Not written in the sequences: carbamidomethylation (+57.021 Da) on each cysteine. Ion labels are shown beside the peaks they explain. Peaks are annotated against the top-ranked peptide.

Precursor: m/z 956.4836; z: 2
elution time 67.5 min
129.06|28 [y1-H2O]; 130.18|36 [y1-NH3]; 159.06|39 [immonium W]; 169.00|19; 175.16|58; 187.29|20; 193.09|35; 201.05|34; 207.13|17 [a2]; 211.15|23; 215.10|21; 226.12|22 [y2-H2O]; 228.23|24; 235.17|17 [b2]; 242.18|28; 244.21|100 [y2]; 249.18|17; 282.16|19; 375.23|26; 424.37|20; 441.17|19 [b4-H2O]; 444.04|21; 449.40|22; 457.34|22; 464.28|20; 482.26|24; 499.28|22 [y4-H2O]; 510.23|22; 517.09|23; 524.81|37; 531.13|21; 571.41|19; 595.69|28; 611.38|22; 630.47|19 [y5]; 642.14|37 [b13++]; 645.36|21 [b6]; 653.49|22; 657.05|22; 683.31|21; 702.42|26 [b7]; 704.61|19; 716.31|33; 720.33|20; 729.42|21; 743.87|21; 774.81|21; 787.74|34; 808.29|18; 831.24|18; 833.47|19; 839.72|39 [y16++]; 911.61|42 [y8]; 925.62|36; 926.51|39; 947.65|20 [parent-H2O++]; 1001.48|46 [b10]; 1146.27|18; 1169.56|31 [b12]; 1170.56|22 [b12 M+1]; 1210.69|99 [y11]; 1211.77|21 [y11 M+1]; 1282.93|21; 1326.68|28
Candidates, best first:
#1 YASHEGGIADPAIISWPK, 0.99
Chemical formula: C88H130N22O26 | Theoretical neutral mass: 1910.9527 Da | Error: -0.0 ppm | Intensity explained: 41% | Bond coverage: 7 of 17 | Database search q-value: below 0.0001 | Measured neutral mass: 1910.953 Da

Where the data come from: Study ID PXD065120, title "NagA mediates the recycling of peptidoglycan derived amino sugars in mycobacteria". Source organism: Mycolicibacterium smegmatis. Experimental condition: material: whole cells; medium: Middlebrook 7H9; time: mid-exponential phase (OD600 0.8); genotype: wild type. Proteins were digested with trypsin. Data acquired on Orbitrap Fusion. Expect fragment mass errors of up to 0.5 m/z.